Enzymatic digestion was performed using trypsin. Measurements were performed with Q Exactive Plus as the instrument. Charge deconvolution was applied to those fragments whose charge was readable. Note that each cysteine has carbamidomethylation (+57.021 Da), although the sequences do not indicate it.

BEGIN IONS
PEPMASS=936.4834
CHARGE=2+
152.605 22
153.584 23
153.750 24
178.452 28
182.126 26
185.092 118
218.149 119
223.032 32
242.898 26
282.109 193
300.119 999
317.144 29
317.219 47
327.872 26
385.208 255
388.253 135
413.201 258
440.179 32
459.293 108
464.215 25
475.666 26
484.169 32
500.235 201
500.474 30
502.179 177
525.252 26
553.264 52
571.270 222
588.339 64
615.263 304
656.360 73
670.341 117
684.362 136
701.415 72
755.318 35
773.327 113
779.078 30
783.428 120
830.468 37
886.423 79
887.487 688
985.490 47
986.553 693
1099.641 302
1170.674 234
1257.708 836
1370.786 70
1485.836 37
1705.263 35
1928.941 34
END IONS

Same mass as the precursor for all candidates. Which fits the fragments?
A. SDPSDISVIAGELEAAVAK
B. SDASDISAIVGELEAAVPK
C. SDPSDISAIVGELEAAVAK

Result: C, SDPSDISAIVGELEAAVAK.

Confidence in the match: 95%
Matched peaks: internal-PS = 185.092, y2+ = 218.149, b3-H2O+ = 282.109, b3+ = 300.119, y3+ = 317.219, internal-LEAA = 385.208, y4+ = 388.253, internal-PSDI = 413.201, y5+ = 459.293, b5-H2O+ = 484.169, internal-PSDIS = 500.235, b5+ = 502.179, internal-PSDISA = 571.270, y6+ = 588.339, b6+ = 615.263, y7+ = 701.415, b8-H2O+ = 755.318, b8+ = 773.327, y8+ = 830.468, b9+ = 886.423, y9+ = 887.487, b10+ = 985.490, y10+ = 986.553, y11+ = 1099.641, y12+ = 1170.674, y13+ = 1257.708, y14+ = 1370.786, y15+ = 1485.836